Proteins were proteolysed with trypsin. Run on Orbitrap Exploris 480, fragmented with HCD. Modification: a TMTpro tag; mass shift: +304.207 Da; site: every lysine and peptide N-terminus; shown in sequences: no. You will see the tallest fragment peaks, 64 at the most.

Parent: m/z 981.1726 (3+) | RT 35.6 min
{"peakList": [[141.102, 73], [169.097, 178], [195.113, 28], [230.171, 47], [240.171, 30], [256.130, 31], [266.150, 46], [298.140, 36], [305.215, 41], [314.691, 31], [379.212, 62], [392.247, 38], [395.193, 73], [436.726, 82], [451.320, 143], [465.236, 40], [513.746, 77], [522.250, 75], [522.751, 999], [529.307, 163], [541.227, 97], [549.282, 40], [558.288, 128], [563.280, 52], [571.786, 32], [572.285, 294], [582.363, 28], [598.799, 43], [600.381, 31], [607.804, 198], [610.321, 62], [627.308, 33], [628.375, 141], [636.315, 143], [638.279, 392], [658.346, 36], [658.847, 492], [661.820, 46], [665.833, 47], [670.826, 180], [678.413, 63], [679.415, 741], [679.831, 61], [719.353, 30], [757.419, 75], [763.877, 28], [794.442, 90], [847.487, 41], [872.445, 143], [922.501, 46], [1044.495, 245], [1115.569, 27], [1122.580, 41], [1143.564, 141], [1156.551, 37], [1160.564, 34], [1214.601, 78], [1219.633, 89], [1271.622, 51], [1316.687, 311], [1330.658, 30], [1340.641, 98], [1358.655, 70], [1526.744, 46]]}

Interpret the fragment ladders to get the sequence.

The precursor, m/z 981.1726 with charge state 3+, has neutral mass 2940.496 Da.

y series | from C-terminus | start H2O + H+ (19.018):
y1 451.320: +432.302 = K(+304.21)
y2 582.363: +131.043 = M
y3 679.415: +97.052 = P
y4 794.442: +115.027 = D
y5 922.501: +128.059 = Q
y7 1122.580: +200.079 = possibly A + E, or C + P
y8 1219.633: +97.053 = P
y9 1316.687: +97.054 = P
From the last y ion up to MH+: 1624.82 = a stretch that the mass alone does not identify

Beginning at a proton (1.007), read the b ions from the N-terminus:
b1 392.247: +391.240 = S with the terminal +304.21
b2 529.307: +137.060 = H
b3 628.375: +99.068 = V
b4 757.419: +129.044 = E
b5 872.445: +115.026 = D
b7 1044.495: +172.050 = possibly D + G
b8 1143.564: +99.069 = V
b9 1214.601: +71.037 = A
b10 1271.622: +57.021 = G
b11 1358.655: +87.033 = S
b13 1526.744: +168.089 = possibly A + P

b 1526.744 plus y 1316.687 differs from the neutral mass plus two protons by 99.08 = V

That gives SHVED[172.050]VAGS[168.089]VPP[200.079]QDPMK; these steps do not settle the rest.

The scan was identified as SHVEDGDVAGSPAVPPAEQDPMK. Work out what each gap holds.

GD accounts for the 172.050 gap (calc. 172.048).
PA accounts for the 168.089 gap (calc. 168.090).
AE accounts for the 200.079 gap (calc. 200.080).
Total: 2940.478 Da calculated, 2940.496 Da from the precursor.

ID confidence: 99%
Labelled peaks:
| m/z | ion |
|---|---|
| 141.10 | int PA-CO |
| 169.10 | int PA |
| 195.11 | int PP |
| 256.13 | int SPA |
| 266.15 | int PPA |
| 298.14 | int PAE |
| 305.22 | whole tag |
| 314.69 | b3²⁺ |
| 379.21 | b4²⁺ |
| 392.25 | b1 |
| 395.19 | int PPAE |
| 436.73 | b5²⁺ |
| 451.32 | y1 |
| 465.24 | b6²⁺ |
| 513.75 | b7-H2O²⁺ |
| 522.75 | b7²⁺ |
| 529.31 | b2 |
| 541.23 | int PAEQD |
| 563.28 | b8-H2O²⁺ |
| 572.29 | b8²⁺ |
| 582.36 | y2 |
| 598.80 | b9-H2O²⁺ |
| 600.38 | a3 |
| 607.80 | b9²⁺ |
| 610.32 | y8²⁺ |
| 627.31 | b10-H2O²⁺ |
| 628.38 | b3 |
| 636.32 | b10²⁺ |
| 638.28 | int PPAEQD |
| 658.85 | y9²⁺ |
| 670.83 | b11-H2O²⁺ |
| 679.42 | y3 |
| 679.83 | b11²⁺ |
| 719.35 | b12-H2O²⁺ |
| 757.42 | b4 |
| 763.88 | b13²⁺ |
| 794.44 | y4 |
| 872.45 | b5 |
| 922.50 | y5 |
| 1044.50 | b7 |
| 1115.57 | a8 |
| 1122.58 | y7 |
| 1143.56 | b8 |
| 1214.60 | b9 |
| 1219.63 | y8 |
| 1271.62 | b10 |
| 1316.69 | y9 |
| 1330.66 | a11 |
| 1340.64 | b11-H2O |
| 1358.66 | b11 |
| 1526.74 | b13 |